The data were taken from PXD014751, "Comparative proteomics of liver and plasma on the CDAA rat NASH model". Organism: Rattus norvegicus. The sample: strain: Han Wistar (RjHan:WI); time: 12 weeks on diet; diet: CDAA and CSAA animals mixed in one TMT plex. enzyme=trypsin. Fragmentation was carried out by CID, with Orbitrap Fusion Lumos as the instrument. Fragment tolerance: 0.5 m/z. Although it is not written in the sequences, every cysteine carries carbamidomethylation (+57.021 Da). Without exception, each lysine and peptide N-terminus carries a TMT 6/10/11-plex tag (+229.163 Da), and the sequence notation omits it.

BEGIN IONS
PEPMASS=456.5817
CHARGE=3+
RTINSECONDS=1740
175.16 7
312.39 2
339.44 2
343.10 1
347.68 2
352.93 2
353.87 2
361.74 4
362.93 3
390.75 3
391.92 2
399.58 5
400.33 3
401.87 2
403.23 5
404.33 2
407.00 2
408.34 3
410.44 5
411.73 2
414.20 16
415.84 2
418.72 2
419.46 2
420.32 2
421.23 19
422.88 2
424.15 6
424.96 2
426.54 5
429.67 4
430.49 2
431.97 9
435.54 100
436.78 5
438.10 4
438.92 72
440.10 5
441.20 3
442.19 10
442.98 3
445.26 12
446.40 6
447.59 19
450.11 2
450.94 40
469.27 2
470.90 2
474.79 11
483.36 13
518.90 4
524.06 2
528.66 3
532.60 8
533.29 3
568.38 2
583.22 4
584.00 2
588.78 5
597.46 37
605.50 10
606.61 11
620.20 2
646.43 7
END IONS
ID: RAQHNEVER, 0.98
Mods: only the fixed ones
Chemical formula: C53[13C]4H95N20[15N]O18
Precursor error: -2.6 ppm
Explained intensity: 18%
Cleavages seen: 3 of 8
Residues whose order the peaks leave open: R1-H4, N5-E6, V7-E8
Fragment assignments:
450.94	prec-H2O(3+)
597.46	b8(2+)
646.43	y5
175.16	y1
403.23	y3
404.33	y3+i